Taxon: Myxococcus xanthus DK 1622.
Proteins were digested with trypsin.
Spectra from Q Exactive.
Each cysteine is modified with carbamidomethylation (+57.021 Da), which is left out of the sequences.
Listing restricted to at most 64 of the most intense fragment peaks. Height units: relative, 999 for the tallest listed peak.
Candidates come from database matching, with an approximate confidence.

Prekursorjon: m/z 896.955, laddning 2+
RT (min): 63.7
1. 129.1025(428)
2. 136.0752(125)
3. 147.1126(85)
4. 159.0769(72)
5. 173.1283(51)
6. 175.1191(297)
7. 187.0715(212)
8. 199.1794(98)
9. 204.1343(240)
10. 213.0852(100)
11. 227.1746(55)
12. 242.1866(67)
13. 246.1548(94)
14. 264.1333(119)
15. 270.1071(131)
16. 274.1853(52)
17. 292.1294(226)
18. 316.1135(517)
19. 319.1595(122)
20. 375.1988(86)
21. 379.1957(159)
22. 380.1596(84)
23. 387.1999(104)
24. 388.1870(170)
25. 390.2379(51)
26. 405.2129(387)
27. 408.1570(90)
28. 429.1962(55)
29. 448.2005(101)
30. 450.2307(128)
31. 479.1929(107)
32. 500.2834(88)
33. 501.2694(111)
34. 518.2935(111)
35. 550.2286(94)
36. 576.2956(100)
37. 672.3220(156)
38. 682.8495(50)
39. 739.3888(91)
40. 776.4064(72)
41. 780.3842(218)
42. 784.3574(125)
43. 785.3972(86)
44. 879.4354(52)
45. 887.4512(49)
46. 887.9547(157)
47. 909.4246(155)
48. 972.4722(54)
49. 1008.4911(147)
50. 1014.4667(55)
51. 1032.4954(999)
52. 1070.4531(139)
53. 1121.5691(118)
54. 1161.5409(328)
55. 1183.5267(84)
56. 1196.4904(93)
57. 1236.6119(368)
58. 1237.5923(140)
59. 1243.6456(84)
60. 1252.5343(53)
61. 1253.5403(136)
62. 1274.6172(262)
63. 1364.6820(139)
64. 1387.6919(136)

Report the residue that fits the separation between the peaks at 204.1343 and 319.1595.
The gap is 115.0252, which matches aspartate (D), residue mass 115.0269.

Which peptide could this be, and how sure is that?
DAELKDLVEGFKEDGK
Reliability: 0.99
Alternatives: none in contention

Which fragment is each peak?
- 129.10: y1-18
- 147.11: y1
- 159.08: a2
- 187.07: b2
- 204.13: y2
- 316.11: b3
- 319.16: y3
- 387.20: internal FKE-18
- 405.21: internal FKE
- 429.20: b4
- 448.20: y4
- 576.30: y5
- 672.32: b6
- 682.85: y12^2+
- 739.39: y13^2+
- 780.38: y7
- 785.40: b7
- 887.95: p-18^2+
- 909.42: y8
- 1008.49: y9
- 1121.57: y10
- 1236.61: y11
- 1364.68: y12

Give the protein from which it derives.
Uncharacterized protein (MXAN_0454, Q1DF49), residues 74 to 89.

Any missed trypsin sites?
Uncut after K5 and K12; total 2.

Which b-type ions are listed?
b2, b3, b4, b6 and b7.